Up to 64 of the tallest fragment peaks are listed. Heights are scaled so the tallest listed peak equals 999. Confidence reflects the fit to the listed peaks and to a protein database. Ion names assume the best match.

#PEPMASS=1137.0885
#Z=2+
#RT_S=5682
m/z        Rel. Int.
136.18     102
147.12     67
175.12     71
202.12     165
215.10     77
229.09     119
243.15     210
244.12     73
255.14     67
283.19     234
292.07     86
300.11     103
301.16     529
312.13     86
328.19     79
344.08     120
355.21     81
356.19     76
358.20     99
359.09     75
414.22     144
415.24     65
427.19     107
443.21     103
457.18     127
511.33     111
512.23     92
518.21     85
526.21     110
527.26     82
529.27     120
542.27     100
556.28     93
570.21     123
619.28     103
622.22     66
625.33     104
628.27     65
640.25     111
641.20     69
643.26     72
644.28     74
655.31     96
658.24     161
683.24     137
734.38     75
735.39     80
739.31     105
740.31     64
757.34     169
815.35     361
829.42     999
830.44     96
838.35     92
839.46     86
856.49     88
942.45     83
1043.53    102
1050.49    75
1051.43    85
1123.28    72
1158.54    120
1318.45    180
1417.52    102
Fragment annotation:
147.12  y1 +K
518.21  y4 +DE(+14.02)I
619.28  y5 +T
829.42  y7 +PL
942.45  y8 +I
1043.53  y9 +T
1158.54  y10 +D
202.12  b2 +NS
301.16  b3 +V
414.22  b4 +I
529.27  b5 +D
658.24  b6 +E
757.34  b7 +V
856.49  b8 +V
243.15  y2-17
283.19  b3-18
511.33  b5-18
640.25  b6-18
739.31  b7-18
838.35  b8-18
830.44  y7 M+1
Sequences that fit: {"NSVIDEVVVC(+57.02)DTIPLTDE(+14.02)IK": "75%", "NSVIDEVVVC(+57.02)DTIPLTD(+14.02)EIK": "10%"}

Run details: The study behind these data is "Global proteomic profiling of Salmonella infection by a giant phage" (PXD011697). organism=Salmonella phage SPN3US. Conditions of this sample: material: cells; medium: M9CA medium with glucose. Protease for the digest: trypsin. Mass spectrometer used: Orbitrap Fusion Lumos. Expect fragment mass errors of up to 0.5 m/z.